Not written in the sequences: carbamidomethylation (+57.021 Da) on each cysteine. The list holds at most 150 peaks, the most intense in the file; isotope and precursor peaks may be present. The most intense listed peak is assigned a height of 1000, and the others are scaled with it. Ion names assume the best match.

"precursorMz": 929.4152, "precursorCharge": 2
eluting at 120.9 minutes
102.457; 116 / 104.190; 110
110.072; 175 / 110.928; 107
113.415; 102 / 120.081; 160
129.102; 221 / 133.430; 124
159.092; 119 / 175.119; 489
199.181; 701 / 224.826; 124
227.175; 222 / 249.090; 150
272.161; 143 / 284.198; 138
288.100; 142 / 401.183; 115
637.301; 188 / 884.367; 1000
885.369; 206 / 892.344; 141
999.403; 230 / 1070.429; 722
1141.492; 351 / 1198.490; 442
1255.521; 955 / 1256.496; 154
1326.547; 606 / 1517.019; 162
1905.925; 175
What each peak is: 175.119 -> y(1), 637.301 -> y(4), 884.367 -> y(6), 999.403 -> y(7), 1070.429 -> y(8), 1141.492 -> y(9), 1198.490 -> y(10), 1255.521 -> y(11), 1326.547 -> y(12), 227.175 -> b(2), 284.198 -> b(3), 199.181 -> a(2), 249.090 -> internal TM[Oxidation], 272.161 -> internal LGT, 120.081 -> imm(F), 159.092 -> imm(W), 885.369 -> y(6) 13C
Peptide: LLGTM[Oxidation]AGGAADCSFWER
Confidence: very high
Chemical formula: C79H120N22O26S2; Backbone bonds with an ion: 11 of 16; Source protein: Proteasome subunit beta type-5 (PSMB5, P28074); Neutral mass: 1856.816 Da

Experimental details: Organism(s): Homo sapiens. Sample conditions: strain: HUVEC (primary human umbilical vein endothelial cells); material: endothelial cells; extract: cytoplasmic protein fraction; treatment: untreated control; method: Q Exactive, data-dependent acquisition, label-free. Fragmentation mode: HCD.